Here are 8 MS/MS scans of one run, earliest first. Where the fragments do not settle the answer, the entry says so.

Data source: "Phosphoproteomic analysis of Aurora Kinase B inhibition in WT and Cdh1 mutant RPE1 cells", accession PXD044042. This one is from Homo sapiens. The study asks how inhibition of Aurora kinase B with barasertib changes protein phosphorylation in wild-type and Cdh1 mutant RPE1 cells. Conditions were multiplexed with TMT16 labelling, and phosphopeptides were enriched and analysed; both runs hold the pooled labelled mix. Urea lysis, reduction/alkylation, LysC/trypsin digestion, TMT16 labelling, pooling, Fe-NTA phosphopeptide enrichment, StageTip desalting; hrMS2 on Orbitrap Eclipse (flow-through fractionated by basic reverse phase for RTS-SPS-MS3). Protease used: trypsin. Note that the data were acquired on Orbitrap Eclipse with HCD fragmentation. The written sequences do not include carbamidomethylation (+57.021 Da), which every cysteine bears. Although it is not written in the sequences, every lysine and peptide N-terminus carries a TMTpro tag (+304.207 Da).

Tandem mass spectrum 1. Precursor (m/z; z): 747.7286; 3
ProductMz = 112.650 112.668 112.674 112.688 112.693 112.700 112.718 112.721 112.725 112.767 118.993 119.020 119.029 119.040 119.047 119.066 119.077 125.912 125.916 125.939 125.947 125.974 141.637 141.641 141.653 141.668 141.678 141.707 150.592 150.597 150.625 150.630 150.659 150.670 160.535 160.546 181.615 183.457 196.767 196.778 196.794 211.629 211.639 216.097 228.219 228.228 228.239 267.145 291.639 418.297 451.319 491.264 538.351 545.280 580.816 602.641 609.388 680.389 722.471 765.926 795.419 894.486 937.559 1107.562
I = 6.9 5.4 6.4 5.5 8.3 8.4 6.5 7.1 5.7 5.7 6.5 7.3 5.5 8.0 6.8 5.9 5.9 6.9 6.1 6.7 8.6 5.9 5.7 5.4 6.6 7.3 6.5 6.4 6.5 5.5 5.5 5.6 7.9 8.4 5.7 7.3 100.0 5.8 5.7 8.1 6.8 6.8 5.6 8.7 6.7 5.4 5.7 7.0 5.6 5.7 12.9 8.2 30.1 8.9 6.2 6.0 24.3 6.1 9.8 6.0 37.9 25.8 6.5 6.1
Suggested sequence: IFDDVSS(+79.97)GVSQLASK
Confidence: likely
Alternative assignments: IFDDVS(+79.97)SGVSQLASK - unlikely; IFDDVSSGVS(+79.97)QLASK - unlikely
Same sequence; the site is what is uncertain.
Explained peaks (best match): y1 at 451.319 | y2 at 538.351 | y3 at 609.388 | y4 at 722.471 | y6 at 937.559 | b1 at 418.297 | b3 at 680.389 | b4 at 795.419 | b5 at 894.486 | b8-H3PO4 at 1107.562

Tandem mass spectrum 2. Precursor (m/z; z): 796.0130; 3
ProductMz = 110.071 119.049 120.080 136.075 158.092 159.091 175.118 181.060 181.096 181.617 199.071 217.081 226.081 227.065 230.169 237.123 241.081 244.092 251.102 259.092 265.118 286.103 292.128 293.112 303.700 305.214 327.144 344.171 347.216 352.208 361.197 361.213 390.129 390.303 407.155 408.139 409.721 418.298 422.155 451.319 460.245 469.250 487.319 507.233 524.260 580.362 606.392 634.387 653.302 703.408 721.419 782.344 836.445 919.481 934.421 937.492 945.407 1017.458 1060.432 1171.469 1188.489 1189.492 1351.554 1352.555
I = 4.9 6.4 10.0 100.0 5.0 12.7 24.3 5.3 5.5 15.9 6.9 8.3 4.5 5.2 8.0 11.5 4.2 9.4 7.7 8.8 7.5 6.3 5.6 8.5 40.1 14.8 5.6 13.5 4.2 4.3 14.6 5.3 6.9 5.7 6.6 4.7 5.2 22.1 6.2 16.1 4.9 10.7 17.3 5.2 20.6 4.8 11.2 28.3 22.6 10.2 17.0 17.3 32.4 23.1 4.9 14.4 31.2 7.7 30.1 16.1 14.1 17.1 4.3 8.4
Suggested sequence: LS(+79.97)FSDTYQDYEEYWR
Confidence: probable
Alternative assignments: LSFS(+79.97)DTYQDYEEYWR - unlikely
Same sequence; the site is what is uncertain.
Bond coverage: 11 of 14
Residues the ladder does not order: S2-D5
Explained peaks (best match): y1 at 175.118 | y2 at 361.197 | y3 at 524.260 | y4 at 653.302 | y5 at 782.344 | y6 at 945.407 | y7 at 1060.432 | y8 at 1188.489 | y9 at 1351.554 | b1 at 418.298 | b5 at 934.421 | y1-NH3 at 158.092 | y2-NH3 at 344.171 | y3-NH3 at 507.233 | y8-NH3 at 1171.469 | b2-H3PO4 at 487.319 | b3-H3PO4 at 634.387 | b4-H3PO4 at 721.419 | b5-H3PO4 at 836.445 | b6-H3PO4 at 937.492 | b6-H2O at 1017.458 | a1 at 390.303 | DT-H2O internal at 199.071 | DT internal at 217.081 | TY-CO internal at 237.123 | EE-H2O internal at 241.081 | QD internal at 244.092 | EE internal at 259.092 | TY internal at 265.118 | YQ internal at 292.128 | YE internal at 293.112 | DYE-H2O internal at 390.129 | YQD internal at 407.155 | DYE internal at 408.139 | YEE internal at 422.155 | imm(F) at 120.080 | imm(Y) at 136.075 | imm(W) at 159.091 | whole tag at 305.214 | y8 iso1 at 1189.492

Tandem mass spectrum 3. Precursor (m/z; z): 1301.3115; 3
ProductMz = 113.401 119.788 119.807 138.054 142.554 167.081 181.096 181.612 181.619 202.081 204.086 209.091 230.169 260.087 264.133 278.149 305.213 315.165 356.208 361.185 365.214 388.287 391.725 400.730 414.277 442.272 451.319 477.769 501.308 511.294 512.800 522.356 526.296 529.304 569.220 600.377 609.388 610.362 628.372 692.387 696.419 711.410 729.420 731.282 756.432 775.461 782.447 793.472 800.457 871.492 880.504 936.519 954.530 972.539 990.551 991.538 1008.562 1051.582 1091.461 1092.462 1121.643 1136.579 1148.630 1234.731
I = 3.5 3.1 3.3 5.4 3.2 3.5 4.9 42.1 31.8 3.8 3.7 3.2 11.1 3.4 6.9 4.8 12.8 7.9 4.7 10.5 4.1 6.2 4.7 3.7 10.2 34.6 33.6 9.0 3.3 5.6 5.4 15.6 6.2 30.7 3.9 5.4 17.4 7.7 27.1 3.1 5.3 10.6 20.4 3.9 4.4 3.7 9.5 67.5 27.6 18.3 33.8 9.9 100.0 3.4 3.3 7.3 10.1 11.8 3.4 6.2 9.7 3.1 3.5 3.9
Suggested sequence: HSVTAAT(+79.97)PPPS(+79.97)PTSGESGDLLSNLLQSPSSAK
Confidence: possible
Alternative assignments: HSVTAAT(+79.97)PPPSPTSGESGDLLS(+79.97)NLLQSPSSAK - unlikely; HSVTAAT(+79.97)PPPSPTSGES(+79.97)GDLLSNLLQSPSSAK - unlikely; HSVTAAT(+79.97)PPPSPTS(+79.97)GESGDLLSNLLQSPSSAK - unlikely
Same sequence; the site is what is uncertain.
Explained peaks (best match): y1 at 451.319 | y2 at 522.356 | y3 at 609.388 | y4 at 696.419 | y5 at 793.472 | y6 at 880.504 | y7 at 1008.562 | y8 at 1121.643 | y9 at 1234.731 | b1 at 442.272 | b2 at 529.304 | b3 at 628.372 | b4 at 729.420 | b4²⁺ at 365.214 | b5 at 800.457 | b5²⁺ at 400.730 | b6 at 871.492 | y5-H2O at 775.461 | y7-H2O at 990.551 | y7-NH3 at 991.538 | b2-H2O at 511.294 | b3-H2O at 610.362 | b4-H2O at 711.410 | b4-H2O²⁺ at 356.208 | b5-H2O at 782.447 | b5-H2O²⁺ at 391.725 | b7-H3PO4 at 954.530 | b7-H3PO4²⁺ at 477.769 | b8-H3PO4 at 1051.582 | b8-H3PO4²⁺ at 526.296 | b9-H3PO4 at 1148.630 | a1 at 414.277 | a2 at 501.308 | a3 at 600.377 | SN internal at 202.081 | SGD internal at 260.087 | LSN internal at 315.165 | whole tag at 305.213

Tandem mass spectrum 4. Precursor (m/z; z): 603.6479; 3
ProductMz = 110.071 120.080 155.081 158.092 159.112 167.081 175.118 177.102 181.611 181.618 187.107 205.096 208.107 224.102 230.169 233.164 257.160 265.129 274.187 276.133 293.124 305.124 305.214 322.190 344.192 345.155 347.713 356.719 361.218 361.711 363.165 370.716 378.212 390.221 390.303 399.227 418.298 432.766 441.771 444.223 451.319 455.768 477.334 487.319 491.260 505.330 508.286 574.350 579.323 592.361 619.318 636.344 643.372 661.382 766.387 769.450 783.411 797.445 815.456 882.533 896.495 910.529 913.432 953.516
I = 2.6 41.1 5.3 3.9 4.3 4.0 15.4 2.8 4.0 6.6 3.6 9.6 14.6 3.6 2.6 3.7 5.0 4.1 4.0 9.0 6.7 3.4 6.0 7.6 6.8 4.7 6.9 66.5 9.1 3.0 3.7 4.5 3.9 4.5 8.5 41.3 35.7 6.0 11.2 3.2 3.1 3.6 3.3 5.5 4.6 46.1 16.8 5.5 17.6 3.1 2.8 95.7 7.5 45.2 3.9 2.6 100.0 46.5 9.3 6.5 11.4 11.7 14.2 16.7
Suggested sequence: LSSS(+79.97)PGLFGAFSVR
Confidence: probable
Bond coverage: 12 of 13
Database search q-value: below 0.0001
Residues the ladder does not order: S4-P5
Explained peaks: y1 at 175.118 | y2 at 274.187 | y3 at 361.218 | y4 at 508.286 | y5 at 579.323 | y6 at 636.344 | y7 at 783.411 | y8 at 896.495 | y9 at 953.516 | b1 at 418.298 | b2 at 505.330 | b3 at 592.361 | b6 at 913.432 | y1-NH3 at 158.092 | y2-NH3 at 257.160 | y3-NH3 at 344.192 | y4-NH3 at 491.260 | y6-NH3 at 619.318 | y7-NH3 at 766.387 | b2-H2O at 487.319 | b3-H2O at 574.350 | b4-H3PO4 at 661.382 | b6-H3PO4 at 815.456 | a1 at 390.303 | a2 at 477.334 | PG internal at 155.081 | SV-CO internal at 159.112 | FG-CO internal at 177.102 | SV internal at 187.107 | FG internal at 205.096 | FGA internal at 276.133 | GAFS internal at 363.165 | imm(F) at 120.080 | whole tag at 305.214

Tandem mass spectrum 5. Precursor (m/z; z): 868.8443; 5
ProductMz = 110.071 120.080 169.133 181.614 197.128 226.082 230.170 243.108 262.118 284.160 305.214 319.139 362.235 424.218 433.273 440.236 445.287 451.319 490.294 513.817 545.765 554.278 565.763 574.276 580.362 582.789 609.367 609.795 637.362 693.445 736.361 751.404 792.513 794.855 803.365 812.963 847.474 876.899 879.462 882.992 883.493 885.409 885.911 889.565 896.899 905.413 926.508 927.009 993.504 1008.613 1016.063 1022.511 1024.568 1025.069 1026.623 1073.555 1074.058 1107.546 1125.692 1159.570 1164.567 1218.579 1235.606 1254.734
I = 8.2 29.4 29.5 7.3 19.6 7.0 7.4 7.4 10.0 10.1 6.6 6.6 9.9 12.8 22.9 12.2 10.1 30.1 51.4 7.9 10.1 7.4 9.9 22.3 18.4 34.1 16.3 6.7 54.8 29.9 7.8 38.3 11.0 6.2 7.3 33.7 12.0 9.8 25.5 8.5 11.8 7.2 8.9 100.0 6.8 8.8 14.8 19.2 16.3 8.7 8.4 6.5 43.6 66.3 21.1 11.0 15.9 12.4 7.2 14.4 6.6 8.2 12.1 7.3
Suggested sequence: GAGFNQNNGAGSENFGLGVVPVSAS(+79.97)PSSVEVHPVLEK
Confidence: probable
Bond coverage: 20 of 36
Residues the ladder does not order: G11-V20, P21-S25, P26-V29
Explained peaks: y1 at 451.319 | y2 at 580.362 | y3 at 693.445 | y4 at 792.513 | y5 at 889.565 | y5²⁺ at 445.287 | y6 at 1026.623 | y6²⁺ at 513.817 | y7 at 1125.692 | y8 at 1254.734 | y12²⁺ at 812.963 | y17²⁺ at 1073.555 | b1 at 362.235 | b2 at 433.273 | b3 at 490.294 | b4 at 637.362 | b5 at 751.404 | b6 at 879.462 | b7 at 993.504 | b8 at 1107.546 | b9 at 1164.567 | b10 at 1235.606 | y6-H2O at 1008.613 | y13-H3PO4²⁺ at 847.474 | y14-H3PO4²⁺ at 882.992 | y15-H3PO4²⁺ at 926.508 | y17-H3PO4²⁺ at 1024.568 | b10-NH3 at 1218.579 | a4 at 609.367 | VP-CO internal at 169.133 | VP internal at 197.128 | NQ internal at 243.108 | FN internal at 262.118 | PVS internal at 284.160 | GFN internal at 319.139 | imm(H) at 110.071 | imm(F) at 120.080 | whole tag at 305.214 | y14-H3PO4²⁺ iso1 at 883.493 | y15-H3PO4²⁺ iso1 at 927.009 | y17-H3PO4²⁺ iso1 at 1025.069 | y17²⁺ iso1 at 1074.058

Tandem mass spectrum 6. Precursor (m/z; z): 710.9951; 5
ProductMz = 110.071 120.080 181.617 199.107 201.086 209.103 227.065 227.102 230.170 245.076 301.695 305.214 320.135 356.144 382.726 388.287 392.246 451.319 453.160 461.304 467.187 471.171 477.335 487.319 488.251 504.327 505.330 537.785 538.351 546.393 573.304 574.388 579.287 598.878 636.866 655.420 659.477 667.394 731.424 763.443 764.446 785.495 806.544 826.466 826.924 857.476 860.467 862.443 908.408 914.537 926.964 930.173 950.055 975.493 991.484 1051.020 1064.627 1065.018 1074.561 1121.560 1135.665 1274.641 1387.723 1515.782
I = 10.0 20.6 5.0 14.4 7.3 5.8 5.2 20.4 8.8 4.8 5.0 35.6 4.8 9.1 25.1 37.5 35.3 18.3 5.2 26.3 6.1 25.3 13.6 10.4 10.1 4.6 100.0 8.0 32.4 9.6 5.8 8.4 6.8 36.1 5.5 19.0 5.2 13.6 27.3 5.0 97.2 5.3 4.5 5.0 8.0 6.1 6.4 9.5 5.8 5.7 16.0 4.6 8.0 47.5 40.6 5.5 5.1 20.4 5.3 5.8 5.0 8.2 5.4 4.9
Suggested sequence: SLPEEDVAEIQHAEEFLIKPESK
Confidence: confident
Bond coverage: 20 of 22
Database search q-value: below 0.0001
Residues the ladder does not order: P3-E4, A8-E9
Explained peaks: y1 at 451.319 | y2 at 538.351 | y3 at 667.394 | y4 at 764.446 | y4²⁺ at 382.726 | y5²⁺ at 598.878 | y6²⁺ at 655.420 | y8²⁺ at 785.495 | y10²⁺ at 914.537 | y11²⁺ at 950.055 | y16³⁺ at 826.466 | b1 at 392.246 | b2 at 505.330 | b4 at 731.424 | b5 at 860.467 | b6 at 975.493 | b7 at 1074.561 | b9 at 1274.641 | b10 at 1387.723 | b11 at 1515.782 | b12²⁺ at 826.924 | b13²⁺ at 862.443 | b14²⁺ at 926.964 | b15²⁺ at 991.484 | b16²⁺ at 1065.018 | b17²⁺ at 1121.560 | b2-H2O at 487.319 | a2 at 477.335 | a3 at 574.388 | PE-CO internal at 199.107 | AE internal at 201.086 | HA internal at 209.103 | ED-H2O internal at 227.065 | PE internal at 227.102 | ED internal at 245.076 | PEE internal at 356.144 | HAEE internal at 467.187 | PEED internal at 471.171 | IK internal at 546.393 | LIK internal at 659.477 | FLIK internal at 806.544 | imm(H) at 110.071 | imm(F) at 120.080 | whole tag at 305.214

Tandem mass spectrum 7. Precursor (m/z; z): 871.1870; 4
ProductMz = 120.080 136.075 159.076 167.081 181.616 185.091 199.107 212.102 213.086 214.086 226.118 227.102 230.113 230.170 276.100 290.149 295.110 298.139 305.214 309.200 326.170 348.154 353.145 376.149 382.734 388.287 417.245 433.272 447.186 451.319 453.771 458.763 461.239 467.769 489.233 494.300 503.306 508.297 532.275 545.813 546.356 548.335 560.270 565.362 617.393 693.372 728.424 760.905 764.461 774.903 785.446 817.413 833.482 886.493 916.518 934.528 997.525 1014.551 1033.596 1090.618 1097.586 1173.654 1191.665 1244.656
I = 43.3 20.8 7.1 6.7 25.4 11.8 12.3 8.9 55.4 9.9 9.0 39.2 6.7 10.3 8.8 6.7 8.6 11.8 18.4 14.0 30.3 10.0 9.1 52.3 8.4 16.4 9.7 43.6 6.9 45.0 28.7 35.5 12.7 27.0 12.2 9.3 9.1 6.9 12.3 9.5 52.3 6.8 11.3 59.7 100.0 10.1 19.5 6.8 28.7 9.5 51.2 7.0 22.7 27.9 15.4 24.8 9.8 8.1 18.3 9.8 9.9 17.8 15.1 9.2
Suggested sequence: QLAFS(+79.97)TVGTPDYIAPEVFM(+15.99)QTGYNK
Confidence: probable
Bond coverage: 11 of 24
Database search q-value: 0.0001
Residues the ladder does not order: S5-A14, P15-M19
Explained peaks: y1 at 451.319 | y2 at 565.362 | y3 at 728.424 | y4 at 785.446 | y5 at 886.493 | y6 at 1014.551 | y11²⁺ at 817.413 | b1 at 433.272 | b2 at 546.356 | b3 at 617.393 | b4 at 764.461 | y2-NH3 at 548.335 | y6-NH3 at 997.525 | y7-CH4SO at 1097.586 | y8-CH4SO at 1244.656 | b5-H3PO4 at 833.482 | b6-H3PO4 at 934.528 | b7-H3PO4 at 1033.596 | b8-H3PO4 at 1090.618 | b9-H3PO4 at 1191.665 | GT internal at 159.076 | PD-CO internal at 185.091 | TP internal at 199.107 | QT-H2O internal at 212.102 | PD internal at 213.086 | PE internal at 227.102 | QT internal at 230.113 | M(+15.99)Q internal at 276.100 | FM(+15.99) internal at 295.110 | APE internal at 298.139 | PEV internal at 326.170 | PDY internal at 376.149 | PDYI internal at 489.233 | PDYIA internal at 560.270 | imm(F) at 120.080 | imm(Y) at 136.075 | whole tag at 305.214

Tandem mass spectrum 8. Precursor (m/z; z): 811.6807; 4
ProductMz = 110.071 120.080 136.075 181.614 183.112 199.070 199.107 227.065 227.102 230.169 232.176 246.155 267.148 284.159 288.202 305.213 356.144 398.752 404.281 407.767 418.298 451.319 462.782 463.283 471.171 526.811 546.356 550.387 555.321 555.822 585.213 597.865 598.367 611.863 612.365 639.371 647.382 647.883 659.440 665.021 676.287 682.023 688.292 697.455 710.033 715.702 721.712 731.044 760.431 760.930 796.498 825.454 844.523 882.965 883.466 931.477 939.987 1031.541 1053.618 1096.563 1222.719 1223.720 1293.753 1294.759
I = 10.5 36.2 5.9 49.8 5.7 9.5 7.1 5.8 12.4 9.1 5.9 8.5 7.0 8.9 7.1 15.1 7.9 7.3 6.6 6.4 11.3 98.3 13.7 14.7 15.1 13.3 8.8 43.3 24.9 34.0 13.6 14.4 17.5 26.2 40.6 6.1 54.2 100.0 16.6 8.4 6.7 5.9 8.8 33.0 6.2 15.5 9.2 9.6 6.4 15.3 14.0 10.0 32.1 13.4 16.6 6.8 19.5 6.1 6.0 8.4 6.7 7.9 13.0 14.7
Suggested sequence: LQLHQQGLAPEEDNLS(+79.97)EIFFVK
Confidence: confident
Bond coverage: 14 of 21
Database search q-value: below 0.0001
Residues the ladder does not order: P10-E11, E12-I18
Explained peaks: y1 at 451.319 | y2 at 550.387 | y3 at 697.455 | y4 at 844.523 | b1 at 418.298 | b2 at 546.356 | b3 at 659.440 | b4 at 796.498 | b4²⁺ at 398.752 | b5²⁺ at 462.782 | b6²⁺ at 526.811 | b7²⁺ at 555.321 | b8 at 1222.719 | b8²⁺ at 611.863 | b9 at 1293.753 | b9²⁺ at 647.382 | b11²⁺ at 760.431 | PE-CO internal at 199.107 | PE internal at 227.102 | PEE internal at 356.144 | PEED internal at 471.171 | PEEDN internal at 585.213 | imm(H) at 110.071 | imm(F) at 120.080 | whole tag at 305.213 | b5²⁺ iso1 at 463.283 | b7²⁺ iso1 at 555.822 | b8 iso1 at 1223.720 | b9 iso1 at 1294.759